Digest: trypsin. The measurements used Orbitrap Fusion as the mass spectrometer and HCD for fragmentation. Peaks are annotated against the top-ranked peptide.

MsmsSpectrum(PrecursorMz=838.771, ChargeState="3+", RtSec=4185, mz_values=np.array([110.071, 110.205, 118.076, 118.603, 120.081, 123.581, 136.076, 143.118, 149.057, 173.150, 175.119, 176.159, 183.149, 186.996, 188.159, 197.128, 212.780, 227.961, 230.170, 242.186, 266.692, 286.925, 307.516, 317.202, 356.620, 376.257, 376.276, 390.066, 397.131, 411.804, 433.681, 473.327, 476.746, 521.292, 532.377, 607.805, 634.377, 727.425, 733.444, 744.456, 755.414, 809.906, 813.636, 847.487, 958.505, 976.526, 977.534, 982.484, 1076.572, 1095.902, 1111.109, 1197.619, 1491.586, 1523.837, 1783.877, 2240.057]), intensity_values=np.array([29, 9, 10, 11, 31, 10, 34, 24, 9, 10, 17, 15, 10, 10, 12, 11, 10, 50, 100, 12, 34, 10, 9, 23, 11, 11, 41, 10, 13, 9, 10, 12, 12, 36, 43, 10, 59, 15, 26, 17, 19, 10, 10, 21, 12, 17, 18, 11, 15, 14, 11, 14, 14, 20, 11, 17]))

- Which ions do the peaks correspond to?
  120.08 (imm(F)) | 136.08 (imm(Y)) | 175.12 (y1) | 230.17 (intact tag) | 266.69 (y2²⁺) | 317.20 (b1) | 521.29 (b3) | 532.38 (y2) | 634.38 (b4) | 727.43 (y4-NH3) | 733.44 (b5) | 744.46 (y4) | 847.49 (b6) | 976.53 (b7) | 977.53 (b7 13C) | 1076.57 (y7)

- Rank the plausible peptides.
  1. (+229.16)-SGFIVNEYGELTC(+57.02)APDK(+229.16)R (prob. 99%)

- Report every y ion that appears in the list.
  y1, y2, y4 and y7.

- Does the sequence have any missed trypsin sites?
  1 in total, after K17.

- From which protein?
  Dumpy, isoform Q (dpy, M9PB30), residues 3749 to 3766.

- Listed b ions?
  b1, b3, b4, b5, b6 and b7.